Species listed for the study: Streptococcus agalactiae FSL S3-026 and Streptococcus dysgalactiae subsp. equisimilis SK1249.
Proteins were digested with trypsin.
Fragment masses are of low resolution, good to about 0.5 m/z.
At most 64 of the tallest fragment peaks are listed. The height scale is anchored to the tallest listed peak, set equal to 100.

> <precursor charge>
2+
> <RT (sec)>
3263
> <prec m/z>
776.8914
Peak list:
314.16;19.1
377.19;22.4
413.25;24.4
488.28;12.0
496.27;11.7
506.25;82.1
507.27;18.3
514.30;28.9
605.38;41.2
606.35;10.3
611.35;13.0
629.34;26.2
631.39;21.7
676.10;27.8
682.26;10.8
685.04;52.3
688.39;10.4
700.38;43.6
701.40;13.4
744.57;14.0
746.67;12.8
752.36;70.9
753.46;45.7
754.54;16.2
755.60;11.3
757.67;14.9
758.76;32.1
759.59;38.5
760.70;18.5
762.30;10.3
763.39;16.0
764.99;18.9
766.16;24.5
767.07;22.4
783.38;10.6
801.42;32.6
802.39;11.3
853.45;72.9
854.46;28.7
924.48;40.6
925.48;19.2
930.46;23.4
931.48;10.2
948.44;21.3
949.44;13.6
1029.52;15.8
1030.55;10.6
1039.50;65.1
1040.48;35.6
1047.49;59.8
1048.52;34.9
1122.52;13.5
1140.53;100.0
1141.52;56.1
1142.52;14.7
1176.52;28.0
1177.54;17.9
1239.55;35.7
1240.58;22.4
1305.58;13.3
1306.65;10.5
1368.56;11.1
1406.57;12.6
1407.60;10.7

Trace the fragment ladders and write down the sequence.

Neutral precursor mass: 1551.768 Da, from m/z 776.8914 at charge 2+.

y ions, from the C-terminus, starting at water plus a proton (19.018):
y? 377.19: +358.17 = a stretch that the mass alone does not identify
y? 506.25: +129.06 = E
y? 605.38: +99.13 = V
y? 752.36: +146.98 = F
y? 853.45: +101.09 = T
y? 924.48: +71.03 = A
y? 1039.50: +115.02 = D
y? 1140.53: +101.03 = T
y? 1239.55: +99.02 = V
y? 1368.56: +129.01 = E
From the last y ion up to MH+: 184.22 = a gap (could be A + L/I, or P + S, in either order)

With a proton (1.007) as the starting point, the b ladder from the N-terminus reads:
b? 314.16: +313.15 = a stretch that the mass alone does not identify
b? 413.25: +99.09 = V
b? 514.30: +101.05 = T
b? 629.34: +115.04 = D
b? 700.38: +71.04 = A
b? 801.42: +101.04 = T
b? 948.44: +147.02 = F
b? 1047.49: +99.05 = V
b? 1176.52: +129.03 = E
b? 1305.58: +129.06 = E
b? 1406.57: +100.99 = T
Delta mass, final b ion to full peptide (MH+ minus water): 128.19 = K/Q

That gives [184.22 Da]EVTDATFVEET(K/Q); these steps do not settle the rest.

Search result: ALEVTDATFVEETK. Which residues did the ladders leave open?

AL weighs 184.121, for the gap of 184.22.
Peptide mass: 1551.767 Da (calculated).

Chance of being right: 0.99
Peak annotations:
mz,ion
377.19,y3
506.25,y4
605.38,y5
752.36,y6
853.45,y7
924.48,y8
1039.50,y9
1140.53,y10
1239.55,y11
1368.56,y12
685.04,y12++
314.16,b3
413.25,b4
514.30,b5
629.34,b6
700.38,b7
801.42,b8
948.44,b9
1047.49,b10
1176.52,b11
1305.58,b12
1406.57,b13
488.28,y4-H2O
1122.52,y10-H2O
496.27,b5-H2O
611.35,b6-H2O
682.26,b7-H2O
783.38,b8-H2O
930.46,b9-H2O
1029.52,b10-H2O
507.27,y4 iso1
606.35,y5 iso1
701.40,b7 iso1
802.39,b8 iso1
854.46,y7 iso1
925.48,y8 iso1
931.48,b9-H2O iso1
949.44,b9 iso1
1030.55,b10-H2O iso1
1040.48,y9 iso1
1048.52,b10 iso1
1141.52,y10 iso1
1177.54,b11 iso1
1240.58,y11 iso1
1306.65,b12 iso1
1407.60,b13 iso1